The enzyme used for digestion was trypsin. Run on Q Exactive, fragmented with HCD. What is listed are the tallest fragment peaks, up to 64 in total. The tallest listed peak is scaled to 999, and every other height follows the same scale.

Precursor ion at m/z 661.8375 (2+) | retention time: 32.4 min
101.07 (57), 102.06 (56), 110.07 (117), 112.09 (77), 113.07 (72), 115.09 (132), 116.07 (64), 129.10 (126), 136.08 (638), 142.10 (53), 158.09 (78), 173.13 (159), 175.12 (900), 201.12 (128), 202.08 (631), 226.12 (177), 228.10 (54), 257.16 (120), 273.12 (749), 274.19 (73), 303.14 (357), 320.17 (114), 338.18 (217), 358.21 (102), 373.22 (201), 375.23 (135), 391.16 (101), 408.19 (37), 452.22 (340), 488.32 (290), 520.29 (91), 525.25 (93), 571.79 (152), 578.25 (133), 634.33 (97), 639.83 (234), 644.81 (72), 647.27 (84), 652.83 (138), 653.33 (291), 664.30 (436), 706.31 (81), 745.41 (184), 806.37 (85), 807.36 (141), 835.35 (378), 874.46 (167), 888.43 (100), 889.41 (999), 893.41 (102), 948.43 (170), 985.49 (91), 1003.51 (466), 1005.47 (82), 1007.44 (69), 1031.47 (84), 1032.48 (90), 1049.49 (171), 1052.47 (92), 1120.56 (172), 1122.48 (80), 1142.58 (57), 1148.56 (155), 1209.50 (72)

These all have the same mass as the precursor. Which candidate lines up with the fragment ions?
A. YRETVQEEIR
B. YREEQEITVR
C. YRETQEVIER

YREEQEITVR, listed as B.

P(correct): 99%
Labelled peaks: imm. Q at 101.07, imm. E at 102.06, imm. R-NH3 at 112.09, imm. Y at 136.08, y1-NH3+ at 158.09, int(TV-CO) at 173.13, y1+ at 175.12, int(TV) at 201.12, y2-NH3+ at 257.16, y2+ at 274.19, b2-NH3+ at 303.14, b2+ at 320.17, y3-NH3+ at 358.21, y6++ at 373.22, y3+ at 375.23, y4+ at 488.32, b8++ at 525.25, y9-NH3++ at 571.79, b4+ at 578.25, precursor-H2O++ at 652.83, precursor-NH3++ at 653.33, b5+ at 706.31, y6+ at 745.41, a6+ at 807.36, b6+ at 835.35, y7+ at 874.46, b7+ at 948.43, y8-H2O+ at 985.49, y8+ at 1003.51, b8-H2O+ at 1031.47, b8-H2O+ 13C at 1032.48, b8+ at 1049.49, a9+ at 1120.56, y9-NH3+ at 1142.58, b9+ at 1148.56